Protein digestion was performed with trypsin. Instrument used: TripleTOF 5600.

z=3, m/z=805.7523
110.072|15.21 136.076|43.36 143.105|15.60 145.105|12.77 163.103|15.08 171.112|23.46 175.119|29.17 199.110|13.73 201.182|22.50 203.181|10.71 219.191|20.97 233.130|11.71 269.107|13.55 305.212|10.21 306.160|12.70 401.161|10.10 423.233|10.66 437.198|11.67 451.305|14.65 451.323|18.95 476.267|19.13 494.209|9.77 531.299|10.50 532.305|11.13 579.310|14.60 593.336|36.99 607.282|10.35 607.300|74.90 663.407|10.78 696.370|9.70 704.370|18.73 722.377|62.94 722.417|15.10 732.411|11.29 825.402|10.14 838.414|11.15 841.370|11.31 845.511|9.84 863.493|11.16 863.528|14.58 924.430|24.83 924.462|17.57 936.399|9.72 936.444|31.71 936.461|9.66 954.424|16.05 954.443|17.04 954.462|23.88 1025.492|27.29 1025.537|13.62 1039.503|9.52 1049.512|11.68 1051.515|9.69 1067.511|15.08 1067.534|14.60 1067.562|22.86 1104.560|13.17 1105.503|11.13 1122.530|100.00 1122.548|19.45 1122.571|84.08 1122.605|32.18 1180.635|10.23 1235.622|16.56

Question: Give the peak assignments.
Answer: imm H = 110.07, imm Y = 136.08, b(2) = 171.11, y(1) = 175.12, int HM = 269.11, y(3) = 423.23, int PAHM = 437.20, b(5) = 476.27, y(5) = 593.34, b(6) = 607.30, y(6)-18 = 704.37, y(6) = 722.38, b(16)-18(2+) = 838.41, y(8) = 924.43, b(9)-18 = 936.44, b(9) = 954.44, y(9) = 1025.49, b(10)-18 = 1049.51, b(10) = 1067.53, y(10)-17 = 1105.50, y(10) = 1122.55, b(11) = 1180.64, y(11) = 1235.62

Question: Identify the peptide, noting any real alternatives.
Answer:
1. IGPAHMPYSLLLPTSDEGLTFR (secure)

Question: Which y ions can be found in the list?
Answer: y1, y3, y5, y6, y8, y9, y10 and y11.

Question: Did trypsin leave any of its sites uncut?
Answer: There are none.